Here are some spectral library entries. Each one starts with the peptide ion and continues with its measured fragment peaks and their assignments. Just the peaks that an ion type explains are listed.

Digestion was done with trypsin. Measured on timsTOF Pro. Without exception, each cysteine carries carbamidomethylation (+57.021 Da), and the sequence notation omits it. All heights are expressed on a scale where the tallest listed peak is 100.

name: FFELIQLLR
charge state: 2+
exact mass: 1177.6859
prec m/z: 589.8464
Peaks
• 884.550(100) "y7"
• 755.511(57) "y6"
• 642.426(56) "y5"
• 529.344(30) "y4"
• 1031.619(23) "y8"
• 267.146(15) "a2"
• 866.541(8) "y7-H2O"
• 424.185(7) "b3"
• 401.285(6) "y3"
• 512.312(5) "y4-NH3"
• 355.231(5) "internal-LIQ"
• 406.174(4) "b3-H2O"
• 738.491(3) "y6-NH3"
• 295.142(3) "b2"
• 390.199(3) "internal-FEL"
• 468.314(2) "internal-LIQL"
• 537.262(2) "b4"
• 625.393(1) "y5-NH3"
• 396.185(1) "a3"
ID confidence: 99%

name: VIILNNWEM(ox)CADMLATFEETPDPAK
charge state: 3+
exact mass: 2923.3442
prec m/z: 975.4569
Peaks
• 1475.658(100) "b12"
• 1134.528(80) "y10"
• 886.411(75) "y8"
• 1033.480(73) "y9"
• 1457.653(65) "b12-H2O"
• 1205.565(59) "y11"
• 527.280(44) "y5"
• 1606.703(43) "b13"
• 628.325(42) "y6"
• 757.368(38) "y7"
• 650.382(25) "b6-NH3"
• 1790.819(23) "b15"
• 868.409(17) "y8-H2O"
• 667.410(17) "b6"
• 982.527(15) "b8"
• 853.488(15) "b7"
• 326.240(14) "b3"
• 494.137(13) "internal-M(ox)CAD"
• 2599.121(10) "y22"
• 1111.554(10) "b9-H2O"
• 315.201(10) "y3"
ID confidence: 99%

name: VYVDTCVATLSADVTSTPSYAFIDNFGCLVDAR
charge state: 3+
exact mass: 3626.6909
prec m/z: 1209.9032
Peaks
• 1844.855(100) "y16"
• 2506.152(93) "y23"
• 2348.079(77) "y21"
• 1494.707(65) "b14"
• 1945.907(63) "y17"
• 1165.518(44) "y21-H2O++"
• 2791.305(44) "y26"
• 2488.133(42) "y23-H2O"
• 1279.595(38) "y11"
• 837.377(33) "b7"
• 1104.529(31) "b10-H2O"
• 1122.548(31) "b10"
• 1765.827(30) "b17-H2O"
• 937.449(28) "y8"
• 1009.468(28) "b9"
• 790.388(27) "y7"
• 2202.002(27) "b21"
• 908.410(26) "b8"
• 1201.553(24) "y22-NH3++"
• 2133.979(23) "y19"
• 2233.040(23) "y20"
• 2462.162(23) "b23"
• 1783.822(19) "b17"
• 679.338(14) "internal-PSYAFI"
• 460.244(14) "y4"
• 361.187(13) "y3"
ID confidence: 99%